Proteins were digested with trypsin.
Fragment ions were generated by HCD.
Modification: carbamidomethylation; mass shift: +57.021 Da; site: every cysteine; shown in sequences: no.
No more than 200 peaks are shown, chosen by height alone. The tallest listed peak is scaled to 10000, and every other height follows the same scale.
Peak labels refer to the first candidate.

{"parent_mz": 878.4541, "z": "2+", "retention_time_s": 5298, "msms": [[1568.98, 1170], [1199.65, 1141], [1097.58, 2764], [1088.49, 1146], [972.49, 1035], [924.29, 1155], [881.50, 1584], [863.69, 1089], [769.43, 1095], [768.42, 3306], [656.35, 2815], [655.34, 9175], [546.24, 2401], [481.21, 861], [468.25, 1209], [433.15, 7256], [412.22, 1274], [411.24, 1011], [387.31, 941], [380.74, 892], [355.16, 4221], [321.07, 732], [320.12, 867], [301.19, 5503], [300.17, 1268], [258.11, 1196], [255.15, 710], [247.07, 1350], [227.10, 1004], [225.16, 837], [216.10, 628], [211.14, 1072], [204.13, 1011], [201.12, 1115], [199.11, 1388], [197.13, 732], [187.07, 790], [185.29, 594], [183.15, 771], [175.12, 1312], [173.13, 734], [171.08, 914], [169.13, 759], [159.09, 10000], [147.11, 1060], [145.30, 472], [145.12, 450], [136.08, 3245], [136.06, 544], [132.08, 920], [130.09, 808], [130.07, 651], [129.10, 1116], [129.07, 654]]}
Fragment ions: 129.10 [y1-H2O+], 130.09 [y1-NH3+], 147.11 [y1+], 159.09 [imm. W], 183.15 [int(LP-CO)], 199.11 [int(PE-CO)], 204.13 [y2+], 211.14 [int(LP)], 227.10 [int(PE)], 247.07 [b2+], 258.11 [int(EQ)], 300.17 [int(WL)], 301.19 [y3+], 355.16 [int(PEQ)], 412.22 [y4-NH3+], 433.15 [b3+], 468.25 [int(LPEQ)], 546.24 [b4+], 655.34 [y6+], 656.35 [y6+ isotope], 768.42 [y7+], 769.43 [y7+ isotope], 1097.58 [y10+]
Best candidate: DMWLLDTILPEQPGK
How sure: 99%
Formula: C80H126N18O24S
Calculated monoisotopic mass: 1754.8913 Da
Intensity explained: 68%
Cleavages seen: 9 of 14
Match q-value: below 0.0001
Residues whose order the peaks leave open: D1-M2, D6-I8, P10-Q12